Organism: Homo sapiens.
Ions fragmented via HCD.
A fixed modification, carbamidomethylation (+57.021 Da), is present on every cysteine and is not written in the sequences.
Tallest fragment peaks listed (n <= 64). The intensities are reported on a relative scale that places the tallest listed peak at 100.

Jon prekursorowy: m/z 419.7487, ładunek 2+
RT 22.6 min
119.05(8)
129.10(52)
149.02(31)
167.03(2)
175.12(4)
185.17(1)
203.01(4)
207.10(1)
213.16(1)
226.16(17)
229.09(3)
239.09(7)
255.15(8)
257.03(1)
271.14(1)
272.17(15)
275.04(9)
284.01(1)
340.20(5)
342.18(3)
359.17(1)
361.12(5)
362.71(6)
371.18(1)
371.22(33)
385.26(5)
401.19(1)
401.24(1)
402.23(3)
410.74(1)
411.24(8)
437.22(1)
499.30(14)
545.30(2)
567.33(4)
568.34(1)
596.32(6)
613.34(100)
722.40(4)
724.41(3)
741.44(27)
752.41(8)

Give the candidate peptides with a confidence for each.
PKNNIPR - very high, 99%

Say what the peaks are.
175.12 [y1+], 272.17 [y2+], 385.26 [y3+], 499.30 [y4+], 613.34 [y5+], 741.44 [y6+], 371.22 [y6++], 226.16 [b2+], 340.20 [b3+], 567.33 [b5+], 255.15 [y2-NH3+], 596.32 [y5-NH3+], 724.41 [y6-NH3+], 362.71 [y6-NH3++], 437.22 [b4-NH3+], 410.74 [precursor-H2O++], 411.24 [precursor-NH3++], 229.09 [int. NN], 342.18 [int. NNI]

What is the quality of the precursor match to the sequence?
With a calculated m/z of 419.7483, the error comes to +0.9 ppm.

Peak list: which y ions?
y1, y2, y3, y4, y5 and y6.